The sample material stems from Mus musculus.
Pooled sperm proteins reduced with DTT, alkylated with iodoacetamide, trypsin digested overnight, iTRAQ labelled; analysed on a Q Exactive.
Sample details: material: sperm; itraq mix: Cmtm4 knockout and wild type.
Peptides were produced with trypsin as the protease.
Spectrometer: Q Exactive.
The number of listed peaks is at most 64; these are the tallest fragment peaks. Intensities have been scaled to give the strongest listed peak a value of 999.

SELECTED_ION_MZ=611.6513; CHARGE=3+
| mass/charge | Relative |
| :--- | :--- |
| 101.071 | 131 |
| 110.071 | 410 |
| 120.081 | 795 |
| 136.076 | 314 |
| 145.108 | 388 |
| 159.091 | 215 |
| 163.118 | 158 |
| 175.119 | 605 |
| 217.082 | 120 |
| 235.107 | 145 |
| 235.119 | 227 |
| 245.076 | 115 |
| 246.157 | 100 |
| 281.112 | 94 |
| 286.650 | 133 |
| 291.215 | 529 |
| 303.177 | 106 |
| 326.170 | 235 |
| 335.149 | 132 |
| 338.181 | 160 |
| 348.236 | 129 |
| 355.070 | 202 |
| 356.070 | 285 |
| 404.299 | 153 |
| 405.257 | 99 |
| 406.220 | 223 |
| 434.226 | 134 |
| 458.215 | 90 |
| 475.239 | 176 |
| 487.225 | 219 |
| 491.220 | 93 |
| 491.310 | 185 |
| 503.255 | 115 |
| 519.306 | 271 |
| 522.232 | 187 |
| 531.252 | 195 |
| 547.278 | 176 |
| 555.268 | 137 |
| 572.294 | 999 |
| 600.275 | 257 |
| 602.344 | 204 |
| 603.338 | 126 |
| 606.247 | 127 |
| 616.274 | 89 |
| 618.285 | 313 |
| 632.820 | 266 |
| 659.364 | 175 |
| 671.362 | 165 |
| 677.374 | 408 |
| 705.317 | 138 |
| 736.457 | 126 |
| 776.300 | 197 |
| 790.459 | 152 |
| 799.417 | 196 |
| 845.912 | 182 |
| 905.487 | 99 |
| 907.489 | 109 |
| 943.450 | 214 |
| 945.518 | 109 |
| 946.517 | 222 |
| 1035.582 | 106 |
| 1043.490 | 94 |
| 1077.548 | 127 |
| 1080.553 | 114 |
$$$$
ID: (itraq4)-FNLTGLN(deam)EQVPHYR (near certain)
Modifications: an iTRAQ 4-plex tag on the N-terminus and deamidation on N7 | Elemental formula: C80[13C]3H125N22[15N]O24 | Calculated mass: 1831.9339 Da | Precursor error: -1.0 ppm | Backbone bonds with an ion: 11 of 13 | Precursor neutral mass: 1831.932 Da
Explained peaks: 101.071 (imm(Q)); 110.071 (imm(H)); 120.081 (imm(F)); 136.076 (imm(Y)); 145.108 (whole tag); 175.119 (y1); 217.082 (int N(deam)E-CO); 235.119 (int PH); 245.076 (int N(deam)E); 286.650 (y4^2); 338.181 (y2); 406.220 (b2); 458.215 (y3-NH3); 475.239 (y3); 491.310 (a3); 519.306 (b3); 555.268 (y4-NH3); 572.294 (y4); 602.344 (b4-H2O); 659.364 (b5-H2O); 671.362 (y5); 677.374 (b5); 790.459 (b6); 799.417 (y6); 905.487 (b7); 1043.490 (y8)